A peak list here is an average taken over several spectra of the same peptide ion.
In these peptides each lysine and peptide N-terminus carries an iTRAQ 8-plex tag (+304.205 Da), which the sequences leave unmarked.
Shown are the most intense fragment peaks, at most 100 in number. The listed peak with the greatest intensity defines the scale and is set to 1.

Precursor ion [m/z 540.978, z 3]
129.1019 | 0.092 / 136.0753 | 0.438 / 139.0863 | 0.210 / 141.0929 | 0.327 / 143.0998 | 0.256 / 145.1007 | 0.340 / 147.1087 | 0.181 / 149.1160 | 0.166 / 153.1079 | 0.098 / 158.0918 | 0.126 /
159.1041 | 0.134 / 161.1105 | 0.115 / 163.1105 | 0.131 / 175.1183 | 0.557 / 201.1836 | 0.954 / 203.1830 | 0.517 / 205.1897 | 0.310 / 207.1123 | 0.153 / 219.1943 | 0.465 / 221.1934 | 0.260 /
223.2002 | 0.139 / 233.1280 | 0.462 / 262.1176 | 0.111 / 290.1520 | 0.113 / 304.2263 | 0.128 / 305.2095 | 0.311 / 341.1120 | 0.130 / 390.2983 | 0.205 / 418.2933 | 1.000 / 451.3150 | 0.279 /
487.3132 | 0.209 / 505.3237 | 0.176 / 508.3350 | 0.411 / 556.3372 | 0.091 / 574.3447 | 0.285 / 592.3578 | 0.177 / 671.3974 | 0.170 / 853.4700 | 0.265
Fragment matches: 451.3150 (y1) | 508.3350 (y2) | 671.3974 (y3) | 418.2933 (b1) | 505.3237 (b2) | 592.3578 (b3) | 853.4700 (b5) | 487.3132 (b2-H2O) | 574.3447 (b3-H2O) | 390.2983 (a1) | 136.0753 (immonium Y) | 305.2095 (whole tag)
Proposed peptides:
  ISSFNPYGK - 99%
Modified residues: only the fixed ones | Share of listed intensity explained: 37% | Backbone bonds with an ion: 7 of 8 | Protein match: Ferredoxin-dependent glutamate synthase 1, chloroplastic/mitochondrial (GLU1, Q9ZNZ7) | Position in protein: 519-527 | Species: Arabidopsis thaliana | Residues the ladder does not order: F4-N5

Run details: The sample analysed here came from Arabidopsis thaliana. Ion dissociation was performed by HCD.